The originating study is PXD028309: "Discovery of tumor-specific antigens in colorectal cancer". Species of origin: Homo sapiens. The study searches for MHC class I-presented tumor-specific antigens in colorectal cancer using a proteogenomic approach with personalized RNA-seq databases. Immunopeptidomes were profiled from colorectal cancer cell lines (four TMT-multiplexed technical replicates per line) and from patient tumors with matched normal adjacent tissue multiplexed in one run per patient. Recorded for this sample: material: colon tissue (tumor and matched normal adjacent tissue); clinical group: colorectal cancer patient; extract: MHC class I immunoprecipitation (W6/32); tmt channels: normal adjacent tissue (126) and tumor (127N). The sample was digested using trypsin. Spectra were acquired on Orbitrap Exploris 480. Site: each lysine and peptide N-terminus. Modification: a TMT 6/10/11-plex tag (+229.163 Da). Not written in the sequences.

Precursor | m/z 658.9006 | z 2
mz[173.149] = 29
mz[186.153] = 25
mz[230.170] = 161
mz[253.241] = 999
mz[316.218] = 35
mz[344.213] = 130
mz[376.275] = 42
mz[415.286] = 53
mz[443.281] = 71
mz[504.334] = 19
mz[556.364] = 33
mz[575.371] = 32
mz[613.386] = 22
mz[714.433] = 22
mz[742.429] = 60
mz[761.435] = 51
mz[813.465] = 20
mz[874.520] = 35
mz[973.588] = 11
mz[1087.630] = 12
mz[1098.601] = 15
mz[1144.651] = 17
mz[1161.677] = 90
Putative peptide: NVLGEAQK [0.99]
Mods: only the fixed ones
Elemental formula: C52[13C]8H103N13[15N]2O17
Theoretical neutral mass: 1315.7865 Da
Error: +0.1 ppm
Explained intensity: 40%
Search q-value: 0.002
From protein: Immunoglobulin G-binding protein A (spa, P38507)
Residues: 77-84
Species: Staphylococcus aureus
Observed mass: 1315.787 Da
Termini: one end was not made by the enzyme
Peak identities:
| m/z | ion |
|---|---|
| 230.170 | tag ion |
| 344.213 | b1 |
| 443.281 | b2 |
| 742.429 | b5 |
| 415.286 | a2 |
| 761.435 | y5 |
| 376.275 | y1 |
| 316.218 | a1 |
| 874.520 | y6 |
| 556.364 | b3 |
| 575.371 | y3 |
| 613.386 | b4 |
| 714.433 | a5 |
| 813.465 | b6 |
| 504.334 | y2 |
| 973.588 | y7 |